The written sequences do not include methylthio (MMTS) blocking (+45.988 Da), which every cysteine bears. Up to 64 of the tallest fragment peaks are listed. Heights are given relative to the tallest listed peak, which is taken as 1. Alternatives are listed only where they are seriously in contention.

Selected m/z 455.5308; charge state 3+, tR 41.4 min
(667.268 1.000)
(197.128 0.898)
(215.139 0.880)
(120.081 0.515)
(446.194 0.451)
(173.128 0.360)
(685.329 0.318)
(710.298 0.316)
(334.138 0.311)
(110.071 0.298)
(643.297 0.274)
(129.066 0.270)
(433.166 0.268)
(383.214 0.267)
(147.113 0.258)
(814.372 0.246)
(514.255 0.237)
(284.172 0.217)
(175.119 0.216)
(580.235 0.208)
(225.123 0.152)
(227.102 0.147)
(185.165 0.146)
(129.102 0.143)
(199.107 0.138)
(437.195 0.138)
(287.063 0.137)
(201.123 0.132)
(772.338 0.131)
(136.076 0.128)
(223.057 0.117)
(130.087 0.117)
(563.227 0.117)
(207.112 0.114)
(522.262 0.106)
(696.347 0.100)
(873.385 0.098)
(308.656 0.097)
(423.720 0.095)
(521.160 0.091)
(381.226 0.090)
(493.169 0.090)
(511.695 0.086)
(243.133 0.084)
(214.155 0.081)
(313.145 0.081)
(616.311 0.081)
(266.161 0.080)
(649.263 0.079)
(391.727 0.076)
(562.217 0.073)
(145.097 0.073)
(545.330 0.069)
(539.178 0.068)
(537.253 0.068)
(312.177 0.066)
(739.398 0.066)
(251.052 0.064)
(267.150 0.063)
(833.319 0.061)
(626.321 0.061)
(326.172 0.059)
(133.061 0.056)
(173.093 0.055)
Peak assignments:
* 110.071 = imm. H
* 175.119 = y1
* 214.155 = a2
* 225.123 = b2-NH3
* 312.177 = y2
* 313.145 = y5-H2O++
* 326.172 = b3-NH3
* 383.214 = y3
* 437.195 = y7++
* 511.695 = y8++
* 514.255 = y4
* 562.217 = y9++
* 643.297 = y5
* 772.338 = y6
* 833.319 = b7-H2O
* 873.385 = y7
Putative IDs:
- QLTCTEEMAHR, 0.99
Molecular formula: C53H89N17O19S3
Calculated mass: 1363.5683 Da
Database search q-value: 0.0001
Protein: Na(+)/H(+) exchange regulatory cofactor NHE-RF2 (Nherf2, Q920G2)
Organism: Rattus norvegicus
Measured neutral mass: 1363.571 Da
Order not fixed by the main ion series: Q1-L2

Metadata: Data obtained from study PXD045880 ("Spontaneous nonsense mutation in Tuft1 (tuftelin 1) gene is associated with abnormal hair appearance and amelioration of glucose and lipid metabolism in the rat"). The biological source of the sample is Rattus norvegicus. The study asks how a spontaneous nonsense mutation in the Tuft1 gene, found in the BXH6 recombinant inbred rat strain, affects glucose and lipid metabolism. Liver proteomes of four wild-type and four Tuft1 mutant BXH6 rats were compared by label-free DDA proteomics. Liver powder solubilised in 1% SDS, reduced with TCEP, alkylated with MMTS, SP4 cleanup, Lys-C/trypsin digestion, C18 desalting; 50 cm C18 nanoLC, 120 min gradient, Orbitrap Exploris 480 DDA with FAIMS (-40/-60 V). Sample details: strain: BXH6 recombinant inbred; material: liver; genotype: Tuft1 nonsense mutant. The digest was prepared with trypsin. Spectra were recorded on Orbitrap Exploris 480 using HCD fragmentation.